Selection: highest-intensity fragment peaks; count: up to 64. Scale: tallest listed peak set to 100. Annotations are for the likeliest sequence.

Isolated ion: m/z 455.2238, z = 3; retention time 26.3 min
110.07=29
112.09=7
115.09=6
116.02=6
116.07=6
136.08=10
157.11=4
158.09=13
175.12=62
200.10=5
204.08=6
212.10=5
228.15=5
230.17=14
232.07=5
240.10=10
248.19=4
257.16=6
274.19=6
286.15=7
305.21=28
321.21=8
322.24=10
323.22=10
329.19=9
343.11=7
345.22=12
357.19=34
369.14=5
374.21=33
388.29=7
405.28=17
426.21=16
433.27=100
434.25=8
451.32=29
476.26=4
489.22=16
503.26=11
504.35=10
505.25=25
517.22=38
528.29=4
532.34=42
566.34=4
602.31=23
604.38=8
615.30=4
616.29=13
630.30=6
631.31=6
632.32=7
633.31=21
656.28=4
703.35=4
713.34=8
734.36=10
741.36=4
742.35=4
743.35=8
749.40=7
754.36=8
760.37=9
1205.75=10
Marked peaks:
ion	m/z
y1	175.12
b4	517.22
b3	357.19
y4	505.25
a5	602.31
y5	633.31
a4	489.22
y1-NH3	158.09
y5-NH3	616.29
y3	345.22
y6	734.36
a3	329.19
b6-H2O	713.34
R-NH3 immonium	112.09
y2	274.19
b5	630.30
y2-NH3	257.16
b2	228.15
y1-H2O	157.11
Sequence: RAEC(cam)LTQC(cam)AVR
Estimated confidence: 99%
Close rivals: nothing close
Elemental formula: C53H94N20O18S2 | Precursor error: -0.0 ppm | Intensity explained: 37% | Backbone bonds with an ion: 9 of 10 | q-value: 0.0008 | From protein: Prolyl 3-hydroxylase 3 (P3h3, Q8CG70) | Position in protein: 119-129 | Species: Mus musculus | Neutral mass: 1362.650 Da | Order not shown by the fragments: R1-A2

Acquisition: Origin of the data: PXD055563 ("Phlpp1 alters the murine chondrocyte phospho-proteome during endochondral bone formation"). Sample source (organism): Mus musculus. Conditions of this sample: material: chondrocytes; extract: total protein (unenriched); fraction: 04. Peptides were generated by digestion with trypsin. The measurements were made on Orbitrap Fusion Lumos.